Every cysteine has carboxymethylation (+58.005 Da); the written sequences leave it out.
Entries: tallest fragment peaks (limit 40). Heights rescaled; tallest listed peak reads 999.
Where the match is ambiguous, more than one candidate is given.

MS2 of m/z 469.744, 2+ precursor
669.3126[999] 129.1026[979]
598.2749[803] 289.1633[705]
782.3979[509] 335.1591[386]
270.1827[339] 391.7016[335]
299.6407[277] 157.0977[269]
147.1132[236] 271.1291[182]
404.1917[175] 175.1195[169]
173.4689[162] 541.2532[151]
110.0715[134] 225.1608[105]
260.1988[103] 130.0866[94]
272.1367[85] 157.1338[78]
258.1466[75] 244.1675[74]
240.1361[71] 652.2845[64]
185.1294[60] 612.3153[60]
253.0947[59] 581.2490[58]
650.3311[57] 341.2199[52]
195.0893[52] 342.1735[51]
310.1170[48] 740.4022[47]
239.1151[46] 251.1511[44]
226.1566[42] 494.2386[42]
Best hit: GVLAGHDNR
P(correct): 0.99
Mods: none
Theoretical neutral mass: 937.4730 Da
Share of listed intensity explained: 85%
Bond coverage: 7 of 8
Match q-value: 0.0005
Observed mass: 937.473 Da
Specificity: one end was not made by the enzyme
Residues the ladder does not order: G1-V2
Ions assigned:
669.3126[999] [y_6+] 129.1026[979] [a_2+]
598.2749[803] [y_5+] 289.1633[705] [y_2+]
782.3979[509] [y_7+] 335.1591[386] [y_6++]
270.1827[339] [b_3+] 391.7016[335] [y_7++]
299.6407[277] [y_5++] 157.0977[269] [b_2+]
147.1132[236] [none] 271.1291[182] [y_4++]
404.1917[175] [y_3+] 175.1195[169] [y_1+]
173.4689[162] [none] 541.2532[151] [y_4+]
110.0715[134] [imm. H] 225.1608[105] [none]
260.1988[103] [none] 130.0866[94] [none]
272.1367[85] [y_2-NH3+] 157.1338[78] [internal-LA-CO]
258.1466[75] [none] 244.1675[74] [none]
240.1361[71] [none] 652.2845[64] [y_6-NH3+]
185.1294[60] [internal-LA] 612.3153[60] [none]
253.0947[59] [internal-HD] 581.2490[58] [y_5-NH3+]
650.3311[57] [b_7+] 341.2199[52] [b_4+]
195.0893[52] [internal-GH] 342.1735[51] [none]
310.1170[48] [internal-GHD] 740.4022[47] [none]
239.1151[46] [none] 251.1511[44] [none]
226.1566[42] [none] 494.2386[42] [none]

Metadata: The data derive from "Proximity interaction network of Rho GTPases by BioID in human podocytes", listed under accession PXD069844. The specimen is from Homo sapiens. Recorded for this sample: material: immortalized podocytes, streptavidin pulldown; treatment: BioID bait Rac1; genotype: wild type. Digestion was done with trypsin. The mass spectrometer used for acquisition was Orbitrap Fusion.